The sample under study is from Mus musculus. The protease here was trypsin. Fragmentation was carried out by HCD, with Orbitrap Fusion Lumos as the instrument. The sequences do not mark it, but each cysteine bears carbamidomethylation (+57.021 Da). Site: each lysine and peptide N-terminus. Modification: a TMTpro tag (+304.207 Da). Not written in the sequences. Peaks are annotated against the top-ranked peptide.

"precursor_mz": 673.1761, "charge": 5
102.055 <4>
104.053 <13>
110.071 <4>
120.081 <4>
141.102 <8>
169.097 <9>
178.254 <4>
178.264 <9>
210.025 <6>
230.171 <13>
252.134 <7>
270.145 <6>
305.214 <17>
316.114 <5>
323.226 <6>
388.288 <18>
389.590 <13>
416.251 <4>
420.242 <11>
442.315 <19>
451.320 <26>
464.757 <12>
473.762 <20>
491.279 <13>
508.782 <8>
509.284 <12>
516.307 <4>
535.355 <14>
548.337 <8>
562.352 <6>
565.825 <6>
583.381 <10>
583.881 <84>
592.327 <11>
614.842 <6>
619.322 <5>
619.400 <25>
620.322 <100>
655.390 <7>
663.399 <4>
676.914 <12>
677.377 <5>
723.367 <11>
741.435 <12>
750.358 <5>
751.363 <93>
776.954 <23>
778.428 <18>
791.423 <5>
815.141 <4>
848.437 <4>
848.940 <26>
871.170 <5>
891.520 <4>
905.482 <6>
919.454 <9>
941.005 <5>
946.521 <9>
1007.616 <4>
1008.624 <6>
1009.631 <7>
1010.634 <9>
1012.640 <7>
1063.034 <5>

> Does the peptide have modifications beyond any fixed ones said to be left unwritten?
Nope.

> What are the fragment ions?
451.320	y1 +K
442.315	y2 2+ +K
535.355	y3 2+ +W
583.881	y4 2+ +P
389.590	y4 3+
619.400	y5 2+ +A
676.914	y6 2+ +D
741.435	y7 2+ +E
776.954	y8 2+ +A
815.141	y13 3+
871.170	y15 3+ +PA
420.242	b1 +D
491.279	b2 +A
620.322	b3 +E
751.363	b4 +M
919.454	b6 +PA
791.423	b9 2+ +TEK
848.940	b10 2+ +D
905.482	b11 2+ +L
941.005	b12 2+ +A
1063.034	b14 2+ +ED
592.327	a3
723.367	a4
141.102	int PA-CO
169.097	int PA
252.134	int PAT-H2O
270.145	int PAT
316.114	int AED
548.337	int KD
562.352	int EK
663.399	int TEK
677.377	int EKD
778.428	int TEKD
946.521	int PATEKD
102.055	Imm-E
104.053	Imm-M
305.214	tag ion

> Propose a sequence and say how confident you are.
DAEMPATEKDLAEDAPWKK
Confidence: 0.99

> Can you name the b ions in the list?
b1, b2, b3, b4, b6, b9, b10, b11, b12 and b14.

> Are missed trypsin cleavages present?
Yes; the enzyme missed 2, after K9 and K18.